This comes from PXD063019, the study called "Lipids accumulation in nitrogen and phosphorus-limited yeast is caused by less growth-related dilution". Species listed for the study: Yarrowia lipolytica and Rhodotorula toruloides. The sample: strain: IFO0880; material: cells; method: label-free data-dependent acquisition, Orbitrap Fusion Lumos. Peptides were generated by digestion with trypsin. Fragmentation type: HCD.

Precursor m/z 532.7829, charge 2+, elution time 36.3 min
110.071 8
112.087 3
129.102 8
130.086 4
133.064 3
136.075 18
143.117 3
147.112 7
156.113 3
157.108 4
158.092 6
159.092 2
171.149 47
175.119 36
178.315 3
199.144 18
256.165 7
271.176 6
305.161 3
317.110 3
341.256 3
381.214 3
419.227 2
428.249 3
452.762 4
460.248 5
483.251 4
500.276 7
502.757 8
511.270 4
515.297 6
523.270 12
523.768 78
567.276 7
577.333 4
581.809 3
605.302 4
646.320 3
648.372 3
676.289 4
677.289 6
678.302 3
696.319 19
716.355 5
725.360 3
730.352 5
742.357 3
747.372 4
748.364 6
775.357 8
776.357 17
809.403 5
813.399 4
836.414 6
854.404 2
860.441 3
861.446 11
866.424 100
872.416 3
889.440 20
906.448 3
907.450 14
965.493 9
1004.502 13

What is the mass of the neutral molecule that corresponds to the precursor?
M = (m/z − 1.00728) × 2 = 1063.551 Da.

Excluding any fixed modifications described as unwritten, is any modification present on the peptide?
No modification to report.

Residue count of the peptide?
Peptide length = 10 residues.

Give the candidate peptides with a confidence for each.
#1 VVGIEGEAYK: 0.99

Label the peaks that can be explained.
129.102 y1-H2O, 130.086 y1-NH3, 136.075 Y immonium, 147.112 y1, 171.149 a2, 199.144 b2, 256.165 b3, 381.214 y3, 483.251 y9++, 567.276 y5, 678.302 y6-H2O, 696.319 y6, 809.403 y7, 866.424 y8, 965.493 y9

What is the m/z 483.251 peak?
m/z 483.251, ion y9++, the last 9 residues (VGIEGEAYK), charge 2+.

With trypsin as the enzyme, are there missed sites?
There are none.

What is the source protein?
Fatty acid synthase subunit alpha (FAS1, A0A2Z6EZ44, Rhodotorula toruloides), residues 110 to 119 (not unique: other genes encoding it, 2).